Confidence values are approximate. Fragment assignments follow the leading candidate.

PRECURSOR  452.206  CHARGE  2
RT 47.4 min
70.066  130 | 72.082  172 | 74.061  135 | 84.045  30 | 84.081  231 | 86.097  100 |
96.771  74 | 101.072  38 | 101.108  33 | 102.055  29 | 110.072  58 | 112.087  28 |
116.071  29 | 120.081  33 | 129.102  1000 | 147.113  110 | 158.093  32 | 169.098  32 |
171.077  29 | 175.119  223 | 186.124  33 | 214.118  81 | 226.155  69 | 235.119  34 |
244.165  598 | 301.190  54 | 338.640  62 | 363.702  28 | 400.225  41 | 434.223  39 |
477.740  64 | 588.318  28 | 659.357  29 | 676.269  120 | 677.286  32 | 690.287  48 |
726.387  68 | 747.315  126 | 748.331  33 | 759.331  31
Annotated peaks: y1+ +K 147.11, y2+ +P 244.17, y6+ 690.29, y7+ +G 747.32, b2+ +(cam)-VG 214.12, y2-H2O+ 226.16, a1+ 129.10, a2+ 186.12, P immonium 70.07, V immonium 72.08, E-H2O immonium 84.05, K-NH3 immonium 84.08, K immonium 101.11, E immonium 102.06
Top hit: (cam)-VGSDEDPK
Confidence: very likely
Chemical formula: C36H58N10O17
Explained intensity: 65%
Cleavages seen: 4 of 7
Residues whose order the peaks leave open: S3-D6

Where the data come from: The sample: organism: Synechococcus; treatment: cyanophage infection. Proteins were proteolysed with trypsin. Instrument: Q Exactive; fragmentation: HCD.